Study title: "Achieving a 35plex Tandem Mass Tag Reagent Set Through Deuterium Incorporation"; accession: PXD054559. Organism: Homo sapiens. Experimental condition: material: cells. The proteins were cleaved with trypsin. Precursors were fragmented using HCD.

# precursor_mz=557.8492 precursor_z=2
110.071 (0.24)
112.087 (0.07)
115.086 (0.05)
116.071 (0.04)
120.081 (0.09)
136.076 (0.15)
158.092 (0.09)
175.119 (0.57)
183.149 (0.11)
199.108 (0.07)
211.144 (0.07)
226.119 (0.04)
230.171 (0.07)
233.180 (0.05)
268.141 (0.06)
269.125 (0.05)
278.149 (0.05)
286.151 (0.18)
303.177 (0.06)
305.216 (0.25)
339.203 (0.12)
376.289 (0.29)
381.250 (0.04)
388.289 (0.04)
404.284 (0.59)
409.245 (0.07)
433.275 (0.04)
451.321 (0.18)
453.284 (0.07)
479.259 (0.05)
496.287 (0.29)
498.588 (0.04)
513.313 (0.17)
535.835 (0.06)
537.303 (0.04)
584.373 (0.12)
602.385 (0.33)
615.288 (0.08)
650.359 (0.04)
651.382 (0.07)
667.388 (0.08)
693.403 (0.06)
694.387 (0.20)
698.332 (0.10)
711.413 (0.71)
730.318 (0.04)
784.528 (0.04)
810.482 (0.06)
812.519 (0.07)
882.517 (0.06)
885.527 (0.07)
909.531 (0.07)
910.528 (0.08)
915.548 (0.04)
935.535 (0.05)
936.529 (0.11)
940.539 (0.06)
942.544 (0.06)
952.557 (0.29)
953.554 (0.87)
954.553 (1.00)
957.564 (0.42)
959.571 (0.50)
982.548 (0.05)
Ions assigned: {"711.413": "y6", "404.284": "b1", "175.119": "y1", "602.385": "b3", "496.287": "y4-NH3", "376.289": "a1", "305.216": "intact tag", "694.387": "y6-NH3", "286.151": "y2-NH3", "513.313": "y4", "584.373": "b3-H2O", "339.203": "internal PIQ", "158.092": "y1-NH3", "812.519": "b5", "409.245": "internal PTPI", "112.087": "imm. R-NH3", "303.177": "y2", "693.403": "y6-H2O", "784.528": "a5", "537.303": "internal PTPIQ"}
Ranked matches:
1. [TMTpro]-VPTPIQR - highly likely
Matched intensity: 42%
Cleavages seen: 4 of 6
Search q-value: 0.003
Source protein: ATP-dependent RNA helicase DDX54 (DDX54, Q8TDD1)
Position in protein: 118-124
Organism: Homo sapiens
Precursor neutral mass: 1113.684 Da